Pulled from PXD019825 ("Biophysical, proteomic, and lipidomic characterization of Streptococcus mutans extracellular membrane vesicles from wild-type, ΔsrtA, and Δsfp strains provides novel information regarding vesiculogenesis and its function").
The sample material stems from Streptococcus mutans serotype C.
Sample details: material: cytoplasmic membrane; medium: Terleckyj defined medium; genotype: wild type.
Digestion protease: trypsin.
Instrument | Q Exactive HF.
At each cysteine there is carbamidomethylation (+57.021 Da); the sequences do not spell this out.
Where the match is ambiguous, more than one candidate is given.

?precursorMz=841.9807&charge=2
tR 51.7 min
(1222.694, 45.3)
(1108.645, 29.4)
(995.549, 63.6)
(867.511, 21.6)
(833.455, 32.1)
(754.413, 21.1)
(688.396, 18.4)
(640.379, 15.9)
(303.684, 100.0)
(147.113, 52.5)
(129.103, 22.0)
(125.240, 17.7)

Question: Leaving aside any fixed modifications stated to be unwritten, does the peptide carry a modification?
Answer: The answer is no.

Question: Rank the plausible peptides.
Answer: RLEQINLQLNQSVK
Conf.: 0.99
Other candidates: nothing close

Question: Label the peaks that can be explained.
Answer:
y1-H2O	129.103
y1	147.113
b5	640.379
y6	688.396
b6	754.413
precursor-NH3++	833.455
b7	867.511
b8	995.549
b9	1108.645
b10	1222.694

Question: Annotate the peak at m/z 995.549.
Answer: The ion observed at m/z 995.549 is b8. It represents the first 8 residues (RLEQINLQ), charge 1+.